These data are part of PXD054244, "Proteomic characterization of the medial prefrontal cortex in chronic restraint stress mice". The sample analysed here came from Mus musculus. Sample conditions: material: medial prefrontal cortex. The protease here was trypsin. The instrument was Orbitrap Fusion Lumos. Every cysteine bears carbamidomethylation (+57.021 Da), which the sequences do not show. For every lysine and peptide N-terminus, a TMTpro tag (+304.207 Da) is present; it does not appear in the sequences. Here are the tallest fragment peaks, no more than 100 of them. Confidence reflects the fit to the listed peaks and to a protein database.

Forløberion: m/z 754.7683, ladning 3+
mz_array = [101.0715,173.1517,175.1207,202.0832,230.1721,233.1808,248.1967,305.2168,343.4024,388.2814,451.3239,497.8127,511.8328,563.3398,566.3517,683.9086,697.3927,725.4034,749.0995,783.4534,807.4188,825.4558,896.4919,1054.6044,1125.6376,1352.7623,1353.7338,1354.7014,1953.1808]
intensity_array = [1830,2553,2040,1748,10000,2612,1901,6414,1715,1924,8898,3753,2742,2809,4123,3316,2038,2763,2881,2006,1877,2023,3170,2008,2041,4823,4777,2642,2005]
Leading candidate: QKEMLQAQMDK (confident)
Modifications: only the fixed ones; Elemental formula: C79[13C]21H171N19[15N]6O28S2; Monoisotopic mass: 2261.2693 Da; Precursor mass error: +6.1 ppm; Explained intensity: 46%; Bonds covered: 7 of 10; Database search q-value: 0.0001; Taxon: Mus musculus; Precursor neutral mass: 2261.283 Da
Peaks accounted for:
- y1, 451.3239
- y2, 566.3517
- y3, 697.3927
- y4, 825.4558
- y5, 896.4919
- b3(2+), 497.8127
- b4(2+), 563.3398
- b6(2+), 683.9086
- b8(2+), 783.4534
- precursor-17(3+), 749.0995
- Imm-Q, 101.0715
- cleaved tag, 305.2168